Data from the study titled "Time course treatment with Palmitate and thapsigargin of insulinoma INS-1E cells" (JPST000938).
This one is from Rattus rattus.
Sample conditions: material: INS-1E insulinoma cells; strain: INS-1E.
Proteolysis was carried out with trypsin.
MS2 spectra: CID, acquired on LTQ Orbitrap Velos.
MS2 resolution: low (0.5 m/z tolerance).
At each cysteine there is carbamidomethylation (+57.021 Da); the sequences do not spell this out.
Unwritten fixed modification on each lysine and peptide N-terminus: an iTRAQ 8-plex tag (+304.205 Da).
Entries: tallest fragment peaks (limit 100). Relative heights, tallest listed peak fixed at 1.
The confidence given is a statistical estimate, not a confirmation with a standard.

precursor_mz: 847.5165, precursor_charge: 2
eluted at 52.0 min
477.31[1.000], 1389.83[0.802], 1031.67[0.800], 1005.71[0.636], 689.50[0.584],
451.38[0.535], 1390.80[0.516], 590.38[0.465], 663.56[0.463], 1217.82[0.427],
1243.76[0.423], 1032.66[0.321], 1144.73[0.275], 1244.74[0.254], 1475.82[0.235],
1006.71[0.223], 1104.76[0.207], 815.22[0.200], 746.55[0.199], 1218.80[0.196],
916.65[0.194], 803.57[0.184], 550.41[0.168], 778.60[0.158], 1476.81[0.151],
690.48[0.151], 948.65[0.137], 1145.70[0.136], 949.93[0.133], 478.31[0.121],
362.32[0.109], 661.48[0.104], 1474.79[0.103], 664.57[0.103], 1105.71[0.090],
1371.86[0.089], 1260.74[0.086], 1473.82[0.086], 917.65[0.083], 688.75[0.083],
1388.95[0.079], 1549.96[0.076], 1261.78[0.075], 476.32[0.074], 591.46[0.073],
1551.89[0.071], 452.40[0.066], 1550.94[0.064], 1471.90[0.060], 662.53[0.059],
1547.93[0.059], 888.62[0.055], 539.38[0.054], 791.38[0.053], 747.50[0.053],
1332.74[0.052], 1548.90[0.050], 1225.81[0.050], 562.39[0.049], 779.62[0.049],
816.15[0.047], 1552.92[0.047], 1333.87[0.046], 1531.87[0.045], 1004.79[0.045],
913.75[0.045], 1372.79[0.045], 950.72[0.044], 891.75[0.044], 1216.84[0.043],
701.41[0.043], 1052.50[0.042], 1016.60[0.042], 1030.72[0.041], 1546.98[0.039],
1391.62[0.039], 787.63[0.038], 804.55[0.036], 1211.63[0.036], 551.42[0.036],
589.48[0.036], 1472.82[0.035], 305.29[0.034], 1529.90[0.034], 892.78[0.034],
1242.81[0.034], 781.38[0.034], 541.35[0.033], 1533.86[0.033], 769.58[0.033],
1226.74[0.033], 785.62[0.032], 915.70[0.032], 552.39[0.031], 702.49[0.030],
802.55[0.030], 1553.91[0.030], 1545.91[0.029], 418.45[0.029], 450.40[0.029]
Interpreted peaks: 362.32: b1, 451.38: y1, 452.40: y1 isotope, 477.31: b2, 478.31: b2 isotope, 550.41: y2, 551.42: y2 isotope, 562.39: a3, 590.38: b3, 591.46: b3 isotope, 661.48: a4, 663.56: y3, 664.57: y3 isotope, 689.50: b4, 690.48: b4 isotope, 746.55: b5, 747.50: b5 isotope, 778.60: y4, 779.62: y4 isotope, 785.62: b6-H2O, 803.57: b6, 804.55: b6 isotope, 888.62: a7, 891.75: y5, 916.65: b7, 917.65: b7 isotope, 948.65: y6, 1005.71: y7, 1006.71: y7 isotope, 1031.67: b8, 1032.66: b8 isotope, 1104.76: y8, 1105.71: y8 isotope, 1144.73: b9, 1145.70: b9 isotope, 1217.82: y9, 1218.80: y9 isotope, 1225.81: b10-H2O, 1226.74: b10-H2O isotope, 1243.76: b10, 1244.74: b10 isotope
Interpretation: GDLVGGLDIVK [high, 99%]
Mass error: -3.0 ppm
Explained intensity: 67%
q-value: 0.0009
Protein: Glutaredoxin-3 (Glrx3, Q9JLZ1)
Protein positions: 311-321
Neutral mass: 1693.018 Da
Stretches of unproven order: none